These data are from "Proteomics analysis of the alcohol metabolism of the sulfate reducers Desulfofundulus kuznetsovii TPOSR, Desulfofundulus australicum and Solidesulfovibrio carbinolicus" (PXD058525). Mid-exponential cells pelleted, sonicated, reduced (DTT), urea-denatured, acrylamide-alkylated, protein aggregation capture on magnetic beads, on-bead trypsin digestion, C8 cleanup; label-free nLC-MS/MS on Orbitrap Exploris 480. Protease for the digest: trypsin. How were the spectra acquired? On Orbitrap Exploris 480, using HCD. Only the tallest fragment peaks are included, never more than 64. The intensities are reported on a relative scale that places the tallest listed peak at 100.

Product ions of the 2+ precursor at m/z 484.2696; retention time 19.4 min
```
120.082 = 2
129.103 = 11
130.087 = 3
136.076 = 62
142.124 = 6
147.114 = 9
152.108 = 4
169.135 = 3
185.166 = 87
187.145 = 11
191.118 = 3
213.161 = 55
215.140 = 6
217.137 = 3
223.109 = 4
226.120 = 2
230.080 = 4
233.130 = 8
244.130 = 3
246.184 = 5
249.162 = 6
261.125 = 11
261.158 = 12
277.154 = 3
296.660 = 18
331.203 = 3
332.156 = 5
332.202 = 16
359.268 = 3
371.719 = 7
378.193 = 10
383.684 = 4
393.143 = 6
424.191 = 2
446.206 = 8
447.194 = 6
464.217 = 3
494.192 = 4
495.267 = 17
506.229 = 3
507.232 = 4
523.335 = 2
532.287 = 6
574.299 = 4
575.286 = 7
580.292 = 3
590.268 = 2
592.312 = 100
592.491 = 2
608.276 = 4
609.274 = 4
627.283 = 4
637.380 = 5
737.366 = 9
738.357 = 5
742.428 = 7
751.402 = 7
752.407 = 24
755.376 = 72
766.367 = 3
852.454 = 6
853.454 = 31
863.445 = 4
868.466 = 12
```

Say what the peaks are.
592.312 y5, 185.166 a2, 755.376 y6, 136.076 imm. Y, 213.161 b2, 296.660 y5^2+, 261.158 y2, 868.466 y7, 129.103 y1-H2O, 261.125 internal YP, 378.193 y6^2+, 147.114 y1, 233.130 internal YP-CO, 446.206 internal PYAN, 575.286 y5-NH3, 249.162 internal LY-CO, 738.357 y6-NH3, 130.087 y1-NH3, 277.154 internal LY, 244.130 y2-NH3, 424.191 internal YPY

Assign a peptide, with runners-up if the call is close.
VLYPYANK
Assignment confidence: 99%
Lower-ranked matches: none in contention